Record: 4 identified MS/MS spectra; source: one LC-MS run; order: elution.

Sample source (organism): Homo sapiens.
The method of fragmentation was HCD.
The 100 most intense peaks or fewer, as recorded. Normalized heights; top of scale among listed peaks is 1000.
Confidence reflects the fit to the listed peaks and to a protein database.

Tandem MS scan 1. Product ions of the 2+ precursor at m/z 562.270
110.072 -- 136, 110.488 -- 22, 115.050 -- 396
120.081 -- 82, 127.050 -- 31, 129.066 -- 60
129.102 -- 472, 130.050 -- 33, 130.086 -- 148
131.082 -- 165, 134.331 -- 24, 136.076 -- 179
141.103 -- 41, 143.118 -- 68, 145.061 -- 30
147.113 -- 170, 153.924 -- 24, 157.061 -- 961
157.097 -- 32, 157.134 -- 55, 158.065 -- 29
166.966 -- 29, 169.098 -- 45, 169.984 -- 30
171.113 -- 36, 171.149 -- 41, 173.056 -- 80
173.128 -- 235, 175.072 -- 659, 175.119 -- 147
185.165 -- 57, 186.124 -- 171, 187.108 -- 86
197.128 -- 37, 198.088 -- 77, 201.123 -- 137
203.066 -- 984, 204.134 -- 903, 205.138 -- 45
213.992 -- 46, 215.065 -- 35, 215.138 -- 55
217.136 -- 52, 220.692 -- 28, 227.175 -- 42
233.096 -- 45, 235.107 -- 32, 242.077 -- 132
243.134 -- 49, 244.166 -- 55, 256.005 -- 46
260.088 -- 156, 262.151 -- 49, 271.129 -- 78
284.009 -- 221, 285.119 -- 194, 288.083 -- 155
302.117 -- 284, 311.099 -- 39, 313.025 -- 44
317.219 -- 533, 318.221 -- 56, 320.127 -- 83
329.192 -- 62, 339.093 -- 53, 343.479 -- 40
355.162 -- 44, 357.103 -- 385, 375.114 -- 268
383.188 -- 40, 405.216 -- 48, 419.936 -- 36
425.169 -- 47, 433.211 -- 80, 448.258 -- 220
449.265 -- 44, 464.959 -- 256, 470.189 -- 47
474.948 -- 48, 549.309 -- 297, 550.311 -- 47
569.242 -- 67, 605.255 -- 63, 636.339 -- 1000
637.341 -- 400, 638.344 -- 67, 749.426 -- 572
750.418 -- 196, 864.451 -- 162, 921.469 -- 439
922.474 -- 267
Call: SDGDLSTMIGK (0.99)
Modifications: none | Formula: C45H78N12O19S | Intensity explained: 68% | Residues the ladder does not order: S1-D2
Identified fragments:
129.10 → y1-H2O
130.09 → y1-NH3
143.12 → int(IG-CO)
145.06 → int(DG-CO)
147.11 → y1
171.11 → int(IG)
173.06 → int(DG)
173.13 → int(LS-CO)
175.07 → a2
186.12 → y2-H2O
187.11 → y2-NH3
201.12 → int(LS)
203.07 → b2
204.13 → y2
205.14 → y2 isotope
233.10 → int(TM)
242.08 → b3-H2O
260.09 → b3
288.08 → int(DGD)
302.12 → int(STM-H2O)
317.22 → y3
318.22 → y3 isotope
320.13 → int(STM)
357.10 → b4-H2O
375.11 → b4
433.21 → int(LSTM)
448.26 → y4
449.27 → y4 isotope
470.19 → b5-H2O
549.31 → y5
550.31 → y5 isotope
636.34 → y6
637.34 → y6 isotope
638.34 → y6 2nd isotope
749.43 → y7
864.45 → y8
921.47 → y9
922.47 → y9 isotope

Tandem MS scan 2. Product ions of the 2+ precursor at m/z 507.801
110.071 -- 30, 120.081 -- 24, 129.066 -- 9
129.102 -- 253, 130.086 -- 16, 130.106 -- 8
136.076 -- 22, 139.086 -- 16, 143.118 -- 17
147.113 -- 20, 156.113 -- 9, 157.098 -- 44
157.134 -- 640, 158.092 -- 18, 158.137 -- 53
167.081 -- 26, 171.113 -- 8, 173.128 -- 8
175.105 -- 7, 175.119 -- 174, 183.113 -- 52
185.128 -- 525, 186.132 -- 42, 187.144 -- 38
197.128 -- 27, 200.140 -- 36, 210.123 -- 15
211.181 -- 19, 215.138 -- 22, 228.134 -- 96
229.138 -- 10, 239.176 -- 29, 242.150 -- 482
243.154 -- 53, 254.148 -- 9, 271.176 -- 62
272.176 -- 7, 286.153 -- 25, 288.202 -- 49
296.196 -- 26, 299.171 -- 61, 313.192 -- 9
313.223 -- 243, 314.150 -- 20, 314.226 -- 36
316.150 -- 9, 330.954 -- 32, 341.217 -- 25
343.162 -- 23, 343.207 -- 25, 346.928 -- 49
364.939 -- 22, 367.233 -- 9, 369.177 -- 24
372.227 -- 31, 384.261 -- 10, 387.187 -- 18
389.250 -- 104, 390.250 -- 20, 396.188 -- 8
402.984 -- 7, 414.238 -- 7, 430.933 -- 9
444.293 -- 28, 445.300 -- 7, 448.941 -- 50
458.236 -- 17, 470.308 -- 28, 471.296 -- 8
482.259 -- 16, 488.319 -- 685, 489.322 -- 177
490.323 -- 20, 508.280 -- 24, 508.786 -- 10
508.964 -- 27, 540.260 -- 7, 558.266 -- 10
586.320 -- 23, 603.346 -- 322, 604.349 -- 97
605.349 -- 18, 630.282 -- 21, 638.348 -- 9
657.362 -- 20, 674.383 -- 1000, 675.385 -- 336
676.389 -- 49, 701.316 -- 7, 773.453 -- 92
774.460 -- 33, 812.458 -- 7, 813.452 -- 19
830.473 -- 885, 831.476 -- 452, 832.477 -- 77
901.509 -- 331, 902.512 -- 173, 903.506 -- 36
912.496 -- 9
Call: IAGVADVTIR (0.99)
Modifications: none | Formula: C44H79N13O14 | Intensity explained: 90% | Residues the ladder does not order: none
Identified fragments:
129.07 → int(AG)
129.10 → int(GV-CO)
130.11 → int(GV-CO) isotope
143.12 → int(VA-CO)
157.10 → int(GV)
157.13 → a2
158.09 → y1-NH3
158.14 → a2 isotope
171.11 → int(VA)
175.12 → y1
185.13 → b2
186.13 → b2 isotope
187.14 → int(TI-CO)
197.13 → int(TI-H2O)
215.14 → int(TI)
228.13 → int(AGV)
229.14 → int(AGV) isotope
242.15 → b3
243.15 → b3 isotope
271.18 → y2-NH3
272.18 → y2-NH3 isotope
288.20 → y2
299.17 → int(AGVA)
313.22 → a4
314.23 → a4 isotope
316.15 → int(DVT)
341.22 → b4
343.16 → int(GVAD)
372.23 → y3-NH3
387.19 → int(ADVT)
389.25 → y3
390.25 → y3 isotope
470.31 → y4-H2O
471.30 → y4-NH3
488.32 → y4
489.32 → y4 isotope
490.32 → y4 2nd isotope
586.32 → y5-NH3
603.35 → y5
604.35 → y5 isotope
605.35 → y5 2nd isotope
657.36 → y6-NH3
674.38 → y6
675.39 → y6 isotope
676.39 → y6 2nd isotope
773.45 → y7
774.46 → y7 isotope
812.46 → y8-H2O
813.45 → y8-NH3
830.47 → y8
831.48 → y8 isotope
832.48 → y8 2nd isotope
901.51 → y9
902.51 → y9 isotope

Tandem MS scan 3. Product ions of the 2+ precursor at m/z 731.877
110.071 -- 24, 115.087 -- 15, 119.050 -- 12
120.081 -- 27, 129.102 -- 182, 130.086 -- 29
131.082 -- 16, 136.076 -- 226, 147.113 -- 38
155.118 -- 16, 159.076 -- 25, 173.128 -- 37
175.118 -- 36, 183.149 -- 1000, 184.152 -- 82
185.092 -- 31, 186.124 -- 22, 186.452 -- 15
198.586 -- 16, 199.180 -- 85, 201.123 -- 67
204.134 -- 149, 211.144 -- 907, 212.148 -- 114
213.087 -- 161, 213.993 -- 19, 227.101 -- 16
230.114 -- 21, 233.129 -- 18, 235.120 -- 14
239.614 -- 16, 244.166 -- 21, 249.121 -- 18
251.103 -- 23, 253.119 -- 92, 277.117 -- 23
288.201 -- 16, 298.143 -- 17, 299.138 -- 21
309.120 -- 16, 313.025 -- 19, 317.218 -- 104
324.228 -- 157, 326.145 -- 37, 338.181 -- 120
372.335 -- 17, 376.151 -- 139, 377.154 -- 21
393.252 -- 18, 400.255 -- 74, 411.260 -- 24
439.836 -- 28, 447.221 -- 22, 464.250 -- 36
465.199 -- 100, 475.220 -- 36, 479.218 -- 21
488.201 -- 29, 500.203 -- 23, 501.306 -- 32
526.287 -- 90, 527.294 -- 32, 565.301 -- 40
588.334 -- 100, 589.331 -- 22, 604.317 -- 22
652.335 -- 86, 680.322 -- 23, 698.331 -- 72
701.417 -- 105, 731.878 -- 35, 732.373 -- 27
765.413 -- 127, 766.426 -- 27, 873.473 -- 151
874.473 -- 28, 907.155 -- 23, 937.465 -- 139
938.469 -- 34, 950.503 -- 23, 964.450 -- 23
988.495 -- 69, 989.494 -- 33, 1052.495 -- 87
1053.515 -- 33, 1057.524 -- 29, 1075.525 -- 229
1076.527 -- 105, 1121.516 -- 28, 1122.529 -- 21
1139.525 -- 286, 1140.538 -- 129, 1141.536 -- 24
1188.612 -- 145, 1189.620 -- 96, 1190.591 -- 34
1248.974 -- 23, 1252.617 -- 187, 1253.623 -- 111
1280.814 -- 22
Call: PLLSDGDLSTM(+15.99)IGK (0.99)
Modifications: oxidation on M11 | Formula: C62H107N15O23S | Intensity explained: 72% | Residues the ladder does not order: P1-L2, G6-D7
Identified fragments:
129.10 → y1-H2O
130.09 → y1-NH3
147.11 → y1
173.13 → int(LS-CO)
183.15 → a2
184.15 → a2 isotope
186.12 → y2-H2O
201.12 → int(LS)
204.13 → y2
211.14 → b2
212.15 → b2 isotope
317.22 → y3
324.23 → b3
393.25 → b4-H2O
400.26 → y4-CH4SO
411.26 → b4
464.25 → y4
501.31 → y5-CH4SO
526.29 → b5
527.29 → b5 isotope
565.30 → y5
588.33 → y6-CH4SO
652.34 → y6
680.32 → b7-H2O
698.33 → b7
701.42 → y7-CH4SO
731.88 → precursor 2+
765.41 → y7
873.47 → y9-CH4SO
874.47 → y9-CH4SO isotope
937.47 → y9
938.47 → y9 isotope
988.50 → y10-CH4SO
989.49 → y10-CH4SO isotope
1052.50 → y10
1075.53 → y11-CH4SO
1076.53 → y11-CH4SO isotope
1121.52 → y11-H2O
1139.53 → y11
1188.61 → y12-CH4SO
1189.62 → y12-CH4SO isotope
1252.62 → y12
1253.62 → y12 isotope

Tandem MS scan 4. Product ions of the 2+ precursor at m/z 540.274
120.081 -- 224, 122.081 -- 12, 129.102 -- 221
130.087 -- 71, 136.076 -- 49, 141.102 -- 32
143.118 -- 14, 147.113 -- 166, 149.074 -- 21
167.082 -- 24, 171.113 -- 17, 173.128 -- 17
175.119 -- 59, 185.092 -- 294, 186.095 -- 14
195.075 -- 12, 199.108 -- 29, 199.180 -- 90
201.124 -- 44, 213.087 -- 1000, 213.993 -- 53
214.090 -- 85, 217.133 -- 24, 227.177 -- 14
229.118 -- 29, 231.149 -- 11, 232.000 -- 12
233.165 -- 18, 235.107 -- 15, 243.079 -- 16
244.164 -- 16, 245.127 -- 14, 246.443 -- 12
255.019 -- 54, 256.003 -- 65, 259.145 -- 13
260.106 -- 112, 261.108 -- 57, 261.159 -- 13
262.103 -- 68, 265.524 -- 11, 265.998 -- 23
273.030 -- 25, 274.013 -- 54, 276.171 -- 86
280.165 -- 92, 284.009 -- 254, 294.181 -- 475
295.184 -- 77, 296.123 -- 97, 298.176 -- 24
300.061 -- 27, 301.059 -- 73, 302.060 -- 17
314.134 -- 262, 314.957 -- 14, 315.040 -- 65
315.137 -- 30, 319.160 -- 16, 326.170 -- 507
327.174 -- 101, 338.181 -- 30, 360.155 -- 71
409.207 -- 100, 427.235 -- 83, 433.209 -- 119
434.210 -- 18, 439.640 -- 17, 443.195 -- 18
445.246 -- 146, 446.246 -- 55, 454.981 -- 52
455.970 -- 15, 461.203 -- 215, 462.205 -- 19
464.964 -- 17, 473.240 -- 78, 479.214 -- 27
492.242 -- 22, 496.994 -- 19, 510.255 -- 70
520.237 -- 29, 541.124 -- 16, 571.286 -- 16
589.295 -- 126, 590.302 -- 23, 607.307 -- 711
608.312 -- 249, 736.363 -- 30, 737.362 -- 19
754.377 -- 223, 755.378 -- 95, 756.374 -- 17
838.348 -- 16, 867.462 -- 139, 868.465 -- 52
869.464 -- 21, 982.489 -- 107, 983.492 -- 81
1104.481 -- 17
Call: PDLFPTDFK (0.99)
Modifications: none | Formula: C52H74N10O15 | Intensity explained: 76% | Residues the ladder does not order: none
Identified fragments:
120.08 → imm F
129.10 → y1-H2O
130.09 → y1-NH3
147.11 → y1
171.11 → int(PT-CO)
185.09 → a2
186.10 → a2 isotope
195.08 → b2-H2O
199.11 → int(PT)
201.12 → int(DL-CO)
213.09 → b2
214.09 → b2 isotope
217.13 → int(FP-CO)
229.12 → int(DL)
233.17 → int(LF-CO)
245.13 → int(FP)
261.16 → int(LF)
276.17 → y2-H2O
294.18 → y2
295.18 → y2 isotope
296.12 → int(PTD-H2O)
298.18 → a3
314.13 → int(PTD)
315.14 → int(PTD) isotope
326.17 → b3
327.17 → b3 isotope
409.21 → y3
445.25 → a4
446.25 → a4 isotope
461.20 → int(FPTD)
462.21 → int(FPTD) isotope
473.24 → b4
492.24 → y4-H2O
510.26 → y4
589.30 → y5-H2O
590.30 → y5-H2O isotope
607.31 → y5
608.31 → y5 isotope
736.36 → y6-H2O
737.36 → y6-H2O isotope
754.38 → y6
755.38 → y6 isotope
867.46 → y7
868.47 → y7 isotope
869.46 → y7 2nd isotope
982.49 → y8
983.49 → y8 isotope